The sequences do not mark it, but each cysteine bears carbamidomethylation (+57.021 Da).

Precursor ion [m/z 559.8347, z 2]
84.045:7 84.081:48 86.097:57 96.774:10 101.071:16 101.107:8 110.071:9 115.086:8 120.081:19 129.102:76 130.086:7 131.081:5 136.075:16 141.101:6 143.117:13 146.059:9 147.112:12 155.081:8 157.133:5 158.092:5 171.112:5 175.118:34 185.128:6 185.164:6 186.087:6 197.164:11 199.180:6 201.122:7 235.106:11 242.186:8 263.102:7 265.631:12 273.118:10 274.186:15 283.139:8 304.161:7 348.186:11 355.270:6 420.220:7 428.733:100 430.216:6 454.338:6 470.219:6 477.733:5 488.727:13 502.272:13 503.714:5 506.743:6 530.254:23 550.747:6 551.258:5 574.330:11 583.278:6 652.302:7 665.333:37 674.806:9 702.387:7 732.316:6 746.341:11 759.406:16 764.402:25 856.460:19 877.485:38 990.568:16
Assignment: KLLVYGAQAR
Match probability: 99%
Modifications: none | Error: -5.3 ppm | Bond coverage: 6 of 9 | Precursor neutral mass: 1117.655 Da | Order taken from the database: G6-A9
Explained peaks: 84.045 is imm(Q-NH3), 84.081 is imm(K-NH3), 86.097 is imm(L/I), 101.071 is imm(Q), 101.107 is a1, 136.075 is imm(Y), 158.092 is y1-NH3, 175.118 is y1, 242.186 is b2, 355.270 is b3, 454.338 is b4, 502.272 is y5, 665.333 is y6, 764.402 is y7, 877.485 is y8, 990.568 is y9

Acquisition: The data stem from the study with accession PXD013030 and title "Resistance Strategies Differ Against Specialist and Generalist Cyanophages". Experimental condition: organism: Synechococcus; treatment: cyanophage infection. The proteins were cleaved with trypsin. Peptides were fragmented with HCD and the spectra were recorded on Q Exactive.